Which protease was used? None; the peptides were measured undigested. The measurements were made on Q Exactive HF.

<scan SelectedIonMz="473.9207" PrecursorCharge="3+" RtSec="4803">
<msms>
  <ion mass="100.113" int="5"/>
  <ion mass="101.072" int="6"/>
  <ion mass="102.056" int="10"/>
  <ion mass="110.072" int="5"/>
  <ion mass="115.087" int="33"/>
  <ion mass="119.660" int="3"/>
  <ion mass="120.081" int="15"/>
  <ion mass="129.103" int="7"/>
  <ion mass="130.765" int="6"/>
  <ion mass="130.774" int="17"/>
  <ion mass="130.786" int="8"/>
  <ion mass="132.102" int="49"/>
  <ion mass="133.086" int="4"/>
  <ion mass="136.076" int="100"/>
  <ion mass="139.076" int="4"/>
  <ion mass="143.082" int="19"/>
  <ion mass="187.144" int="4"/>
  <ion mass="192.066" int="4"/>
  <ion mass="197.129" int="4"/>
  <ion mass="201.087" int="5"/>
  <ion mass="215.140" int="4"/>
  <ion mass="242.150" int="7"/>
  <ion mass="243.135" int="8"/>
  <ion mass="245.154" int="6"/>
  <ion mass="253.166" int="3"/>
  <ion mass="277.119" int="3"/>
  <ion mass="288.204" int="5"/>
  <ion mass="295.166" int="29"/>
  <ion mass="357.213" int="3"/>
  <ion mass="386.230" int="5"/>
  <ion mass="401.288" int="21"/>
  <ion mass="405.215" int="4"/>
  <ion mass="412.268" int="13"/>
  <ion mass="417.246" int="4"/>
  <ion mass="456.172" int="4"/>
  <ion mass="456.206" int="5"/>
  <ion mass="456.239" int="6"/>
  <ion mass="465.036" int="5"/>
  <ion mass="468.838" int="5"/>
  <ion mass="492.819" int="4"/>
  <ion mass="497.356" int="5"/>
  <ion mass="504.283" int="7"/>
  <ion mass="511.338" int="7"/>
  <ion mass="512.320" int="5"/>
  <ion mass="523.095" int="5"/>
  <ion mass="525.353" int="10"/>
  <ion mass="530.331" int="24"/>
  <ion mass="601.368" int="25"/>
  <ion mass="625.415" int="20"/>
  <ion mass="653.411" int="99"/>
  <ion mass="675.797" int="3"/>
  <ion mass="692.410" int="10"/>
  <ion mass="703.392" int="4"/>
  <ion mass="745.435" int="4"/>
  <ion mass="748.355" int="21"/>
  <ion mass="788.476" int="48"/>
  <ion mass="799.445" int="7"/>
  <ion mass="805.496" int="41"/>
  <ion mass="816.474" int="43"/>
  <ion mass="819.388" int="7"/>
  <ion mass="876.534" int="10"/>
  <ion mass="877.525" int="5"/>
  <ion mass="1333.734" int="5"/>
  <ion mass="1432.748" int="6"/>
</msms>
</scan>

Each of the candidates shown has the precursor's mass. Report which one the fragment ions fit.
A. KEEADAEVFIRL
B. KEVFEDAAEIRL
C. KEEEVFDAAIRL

The answer is B. Matching b and y ions: 3 for A, 9 for B and 3 for C.

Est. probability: 0.99
Peak assignments:
132.102,y1
601.368,y5
530.331,y4
401.288,y3
748.355,b6
120.081,imm F
102.056,imm E
819.388,b7
504.283,b4
288.204,y2
512.320,y4-H2O
357.213,b3